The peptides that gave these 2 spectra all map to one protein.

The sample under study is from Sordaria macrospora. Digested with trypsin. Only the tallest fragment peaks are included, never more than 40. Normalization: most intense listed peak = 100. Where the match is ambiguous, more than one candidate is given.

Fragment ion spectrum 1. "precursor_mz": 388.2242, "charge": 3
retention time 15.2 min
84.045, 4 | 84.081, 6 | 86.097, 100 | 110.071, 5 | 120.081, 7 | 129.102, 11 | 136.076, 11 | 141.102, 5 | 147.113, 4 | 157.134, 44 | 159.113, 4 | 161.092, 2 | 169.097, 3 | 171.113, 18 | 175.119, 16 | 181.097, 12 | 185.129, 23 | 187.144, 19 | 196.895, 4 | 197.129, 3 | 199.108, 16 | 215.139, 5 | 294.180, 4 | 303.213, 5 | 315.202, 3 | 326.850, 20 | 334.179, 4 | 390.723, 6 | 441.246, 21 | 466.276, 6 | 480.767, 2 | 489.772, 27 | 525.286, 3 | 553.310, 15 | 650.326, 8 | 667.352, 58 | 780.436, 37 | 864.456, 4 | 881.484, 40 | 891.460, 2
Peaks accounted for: 175.12 = y(1) +R, 303.21 = y(2) +K, 466.28 = y(3) +Y, 553.31 = y(4) +S, 667.35 = y(5) +N, 334.18 = y(5)++, 780.44 = y(6) +I, 390.72 = y(6)++, 881.48 = y(7) +T, 441.25 = y(7)++, 489.77 = y(8)++ +P, 326.85 = y(8)+++, 525.29 = y(9)++ +A, 185.13 = b(2) +IA, 650.33 = y(5)-NH3, 864.46 = y(7)-NH3, 480.77 = y(8)-H2O++, 157.13 = a(2), 141.10 = AP-CO internal, 169.10 = AP internal, 171.11 = PT-CO internal, 181.10 = PT-H2O internal, 187.14 = TI-CO internal, 197.13 = TI-H2O internal, 199.11 = PT internal, 215.14 = TI internal, 84.08 = Imm-K-NH3, 86.10 = Imm-L/I, 136.08 = Imm-Y
Match: IAPTINSYKR
Confidence: confident, 99%
Alternatives: n/a

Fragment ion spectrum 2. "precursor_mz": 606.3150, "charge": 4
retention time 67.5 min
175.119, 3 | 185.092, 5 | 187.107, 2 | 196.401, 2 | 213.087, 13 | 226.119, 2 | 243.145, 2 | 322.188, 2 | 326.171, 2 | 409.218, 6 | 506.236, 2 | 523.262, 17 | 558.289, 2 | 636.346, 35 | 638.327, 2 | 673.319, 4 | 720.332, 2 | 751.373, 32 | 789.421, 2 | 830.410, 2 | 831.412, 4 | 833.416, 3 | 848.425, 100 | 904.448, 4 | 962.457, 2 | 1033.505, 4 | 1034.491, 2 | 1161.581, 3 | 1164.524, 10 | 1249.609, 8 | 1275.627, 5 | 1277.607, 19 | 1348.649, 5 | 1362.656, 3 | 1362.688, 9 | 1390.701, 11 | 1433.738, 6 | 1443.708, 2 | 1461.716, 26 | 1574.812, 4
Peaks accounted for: 175.12 = y(1) +R, 322.19 = y(2) +F, 409.22 = y(3) +S, 523.26 = y(4) +N, 636.35 = y(5) +L, 751.37 = y(6) +D, 848.43 = y(7) +P, 187.11 = b(2) +VS, 558.29 = b(5) +NKE, 673.32 = b(6) +N(deam), 1164.52 = b(10), 1277.61 = b(11) +I, 1390.70 = b(12) +I, 1461.72 = b(13) +A, 1574.81 = b(14) +I, 506.24 = y(4)-NH3, 830.41 = y(7)-H2O, 831.41 = y(7)-NH3, 1443.71 = b(13)-H2O, 1249.61 = a(11), 1433.74 = a(13), 185.09 = PD-CO internal, 213.09 = PD internal, 243.15 = NK internal, 326.17 = IPD internal
Match: VSNKEN(deam)GYRDIIAIPDLNSFR
Confidence: fairly confident, 95%
Alternatives: n/a

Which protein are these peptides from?
Glutamine synthetase (SMACR_05987, A0A8S8ZW67).

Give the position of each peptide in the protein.
VSNKENGYRDIIAIPDLNSFR (56-76), IAPTINSYKR (307-316).

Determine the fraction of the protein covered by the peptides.
31 of 463 residues; coverage 7%.